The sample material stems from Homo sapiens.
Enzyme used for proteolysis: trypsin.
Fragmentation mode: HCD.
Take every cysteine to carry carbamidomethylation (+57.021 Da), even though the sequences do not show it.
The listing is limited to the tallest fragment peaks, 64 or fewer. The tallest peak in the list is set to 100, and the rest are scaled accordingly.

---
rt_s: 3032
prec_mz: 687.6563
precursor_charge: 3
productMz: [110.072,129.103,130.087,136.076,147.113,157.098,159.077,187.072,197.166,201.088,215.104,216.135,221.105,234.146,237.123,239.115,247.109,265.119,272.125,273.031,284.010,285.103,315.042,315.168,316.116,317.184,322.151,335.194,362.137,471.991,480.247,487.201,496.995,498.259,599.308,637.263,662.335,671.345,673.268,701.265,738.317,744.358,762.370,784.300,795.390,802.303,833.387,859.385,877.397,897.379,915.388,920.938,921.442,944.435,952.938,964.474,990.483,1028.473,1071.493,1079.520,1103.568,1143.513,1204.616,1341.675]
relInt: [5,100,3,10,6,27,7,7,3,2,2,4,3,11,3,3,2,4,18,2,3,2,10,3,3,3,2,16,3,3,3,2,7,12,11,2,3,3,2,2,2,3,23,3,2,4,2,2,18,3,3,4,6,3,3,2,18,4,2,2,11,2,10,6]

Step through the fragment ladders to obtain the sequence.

The neutral mass of the precursor (m/z 687.6563, 3+) is 2059.947 Da.

y series (read from the C-terminus; start 19.018, water plus a proton):
y1 147.113: +128.095 = K
y2 234.146: +87.033 = S
y3 335.194: +101.048 = T
y4 498.259: +163.065 = Y
y5 599.308: +101.049 = T
y6 762.370: +163.062 = Y
y7 877.397: +115.027 = D
y8 990.483: +113.086 = L/I
y9 1103.568: +113.085 = L/I
y10 1204.616: +101.048 = T
y11 1341.675: +137.059 = H
Between the last y ion and the whole peptide (MH+): 719.28 = a gap, not read here

b series, reading in from the N-terminus, initial value a proton (1.007):
b(n) 157.098: +156.091 = a gap that fits R, or G + V (order open)
b(n) 272.125: +115.027 = D

From b 272.125, y 1341.675 and the neutral mass: 448.16 = a gap, not read here

Together the steps give [gap 156.091]D[gap 448.16]HTLLDYTYTSK, with each open stretch written as its mass. Leu and Ile weigh the same, so both are written L.

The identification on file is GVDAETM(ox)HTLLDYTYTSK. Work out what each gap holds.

The gap of 156.091 is GV, calculated 156.090.
The gap of 448.16 is AETM(ox), calculated 448.163.
Its calculated mass is 2059.941 Da, and the precursor gives 2059.947.

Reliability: 99%
Peak identities: imm. H at 110.072; a2 at 129.103; y1-NH3 at 130.087; imm. Y at 136.076; y1 at 147.113; b2 at 157.098; internal DA-CO at 159.077; internal DA at 187.072; internal AE at 201.088; internal VD at 215.104; y2-H2O at 216.135; internal HT-H2O at 221.105; y2 at 234.146; internal YT-CO at 237.123; internal HT at 239.115; internal YT-H2O at 247.109; internal YT at 265.119; b3 at 272.125; internal M(ox)H at 285.103; internal DAE at 316.116; y3-H2O at 317.184; y3 at 335.194; y4-H2O at 480.247; internal TM(ox)HT at 487.201; y4 at 498.259; y5 at 599.308; y11-H2O++ at 662.335; y11++ at 671.345; y6-H2O at 744.358; y6 at 762.370; y13++ at 795.390; y7-H2O at 859.385; y7 at 877.397; y16-CH4SO++ at 920.938; y16-CH4SO++ iso1 at 921.442; y16++ at 952.938; y8 at 990.483; y9 at 1103.568; y10 at 1204.616; y11 at 1341.675